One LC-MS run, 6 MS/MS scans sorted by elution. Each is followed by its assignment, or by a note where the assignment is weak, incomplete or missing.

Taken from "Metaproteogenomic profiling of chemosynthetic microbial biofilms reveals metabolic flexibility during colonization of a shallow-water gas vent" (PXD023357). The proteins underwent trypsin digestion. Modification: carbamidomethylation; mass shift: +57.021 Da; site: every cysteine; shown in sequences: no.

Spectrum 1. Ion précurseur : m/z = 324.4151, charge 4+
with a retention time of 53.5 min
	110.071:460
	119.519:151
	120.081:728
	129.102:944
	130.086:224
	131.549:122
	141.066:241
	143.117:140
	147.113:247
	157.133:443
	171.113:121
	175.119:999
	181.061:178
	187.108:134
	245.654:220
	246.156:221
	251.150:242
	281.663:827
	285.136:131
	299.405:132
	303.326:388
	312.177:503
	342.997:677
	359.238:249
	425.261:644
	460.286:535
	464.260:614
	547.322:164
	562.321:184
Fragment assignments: none made
Likeliest peptide: unassigned
Neutral mass: 1293.631 Da

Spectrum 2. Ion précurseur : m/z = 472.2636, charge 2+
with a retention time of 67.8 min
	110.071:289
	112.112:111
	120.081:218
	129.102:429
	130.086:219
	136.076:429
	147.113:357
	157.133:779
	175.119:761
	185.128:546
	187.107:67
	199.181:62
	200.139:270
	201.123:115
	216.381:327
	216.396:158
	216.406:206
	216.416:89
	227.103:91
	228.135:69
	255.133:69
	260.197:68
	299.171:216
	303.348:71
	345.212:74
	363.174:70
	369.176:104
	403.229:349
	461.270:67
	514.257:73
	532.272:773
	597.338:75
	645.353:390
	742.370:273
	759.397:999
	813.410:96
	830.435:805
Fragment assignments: 175.119 y1; 403.229 y3; 532.272 y4; 645.353 y5; 759.397 y6; 830.435 y7; 185.128 b2; 299.171 b3; 514.257 y4-H2O; 742.370 y6-NH3; 813.410 y7-NH3; 157.133 a2; 200.139 internal-NI-CO; 228.135 internal-NI
Likeliest peptide: LANIELDR
Estimated confidence: very likely
Neutral mass: 942.513 Da

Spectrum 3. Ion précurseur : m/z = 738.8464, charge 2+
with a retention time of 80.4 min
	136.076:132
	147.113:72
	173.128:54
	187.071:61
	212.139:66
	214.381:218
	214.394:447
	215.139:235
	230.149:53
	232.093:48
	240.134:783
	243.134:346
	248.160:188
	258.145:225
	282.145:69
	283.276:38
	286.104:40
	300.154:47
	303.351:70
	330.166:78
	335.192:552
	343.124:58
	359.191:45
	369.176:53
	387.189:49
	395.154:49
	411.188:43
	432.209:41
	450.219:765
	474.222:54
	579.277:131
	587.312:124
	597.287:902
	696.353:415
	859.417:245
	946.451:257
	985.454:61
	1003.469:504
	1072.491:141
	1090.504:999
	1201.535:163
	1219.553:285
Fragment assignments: none made
Likeliest peptide: not identified
Neutral mass: 1475.678 Da

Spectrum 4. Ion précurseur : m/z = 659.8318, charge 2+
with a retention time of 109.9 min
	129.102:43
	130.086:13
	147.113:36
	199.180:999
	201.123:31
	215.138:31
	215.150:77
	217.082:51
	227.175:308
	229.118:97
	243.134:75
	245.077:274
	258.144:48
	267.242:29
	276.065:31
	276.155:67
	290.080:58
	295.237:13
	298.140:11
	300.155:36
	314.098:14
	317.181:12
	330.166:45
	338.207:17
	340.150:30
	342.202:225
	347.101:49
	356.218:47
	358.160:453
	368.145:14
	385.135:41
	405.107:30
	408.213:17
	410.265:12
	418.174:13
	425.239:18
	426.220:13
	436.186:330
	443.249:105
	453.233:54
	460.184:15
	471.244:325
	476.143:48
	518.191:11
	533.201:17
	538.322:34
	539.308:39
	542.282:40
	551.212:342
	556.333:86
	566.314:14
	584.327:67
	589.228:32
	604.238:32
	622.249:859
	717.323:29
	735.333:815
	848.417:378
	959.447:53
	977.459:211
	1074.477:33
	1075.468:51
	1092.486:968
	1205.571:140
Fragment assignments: 147.113 y1; 735.333 y5; 848.417 y6; 977.459 y7; 1092.486 y8; 1205.571 y9; 227.175 b2; 342.202 b3; 471.244 b4; 584.327 b5; 129.102 y1-H2O; 130.086 y1-NH3; 717.323 y5-H2O; 959.447 y7-H2O; 1074.477 y8-H2O; 1075.468 y8-NH3; 453.233 b4-H2O; 566.314 b5-H2O; 199.180 a2; 443.249 a4; 556.333 a5; 201.123 internal-LD-CO; 215.138 internal-EL-CO; 217.082 internal-DE-CO; 229.118 internal-LD; 243.134 internal-EL; 245.077 internal-DE; 340.150 internal-LDE-H2O; 358.160 internal-LDE; 589.228 internal-DFYY
Likeliest peptide: LLDELDFYYK
Estimated confidence: likely
Neutral mass: 1317.649 Da

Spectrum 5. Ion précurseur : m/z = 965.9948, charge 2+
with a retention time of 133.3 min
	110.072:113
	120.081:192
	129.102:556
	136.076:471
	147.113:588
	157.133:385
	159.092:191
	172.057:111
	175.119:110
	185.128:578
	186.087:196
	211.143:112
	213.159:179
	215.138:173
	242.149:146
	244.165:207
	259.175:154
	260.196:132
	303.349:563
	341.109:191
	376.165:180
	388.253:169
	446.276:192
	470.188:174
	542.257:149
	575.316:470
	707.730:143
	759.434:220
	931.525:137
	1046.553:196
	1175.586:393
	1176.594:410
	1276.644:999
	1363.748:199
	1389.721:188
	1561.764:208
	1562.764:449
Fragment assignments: 147.113 y1; 260.196 y2; 446.276 y3; 575.316 y4; 759.434 y6; 931.525 y8; 1046.553 y9; 1175.586 y10; 1561.764 y14; 185.128 b2; 242.149 b3; 129.102 y1-H2O; 157.133 a2; 159.092 imm. W; 1176.594 y10+i
Likeliest peptide: ALGQADISEDTAAIEWIK
Estimated confidence: near certain
Neutral mass: 1929.975 Da

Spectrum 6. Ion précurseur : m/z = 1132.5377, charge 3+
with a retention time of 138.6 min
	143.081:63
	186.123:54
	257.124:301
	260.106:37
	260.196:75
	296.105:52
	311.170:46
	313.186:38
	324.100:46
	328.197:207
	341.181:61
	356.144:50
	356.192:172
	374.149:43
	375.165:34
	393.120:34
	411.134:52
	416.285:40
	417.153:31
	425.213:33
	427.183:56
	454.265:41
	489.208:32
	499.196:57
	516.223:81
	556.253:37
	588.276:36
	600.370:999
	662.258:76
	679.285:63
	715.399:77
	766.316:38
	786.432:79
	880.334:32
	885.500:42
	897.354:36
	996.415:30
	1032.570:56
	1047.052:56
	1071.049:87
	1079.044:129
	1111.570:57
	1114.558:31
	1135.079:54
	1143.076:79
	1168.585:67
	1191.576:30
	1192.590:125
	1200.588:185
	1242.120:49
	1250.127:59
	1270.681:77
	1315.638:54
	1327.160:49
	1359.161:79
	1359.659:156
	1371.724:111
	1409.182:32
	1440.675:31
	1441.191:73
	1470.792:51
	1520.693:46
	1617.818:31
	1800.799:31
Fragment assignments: none made
Likeliest peptide: none found
Neutral mass: 3394.591 Da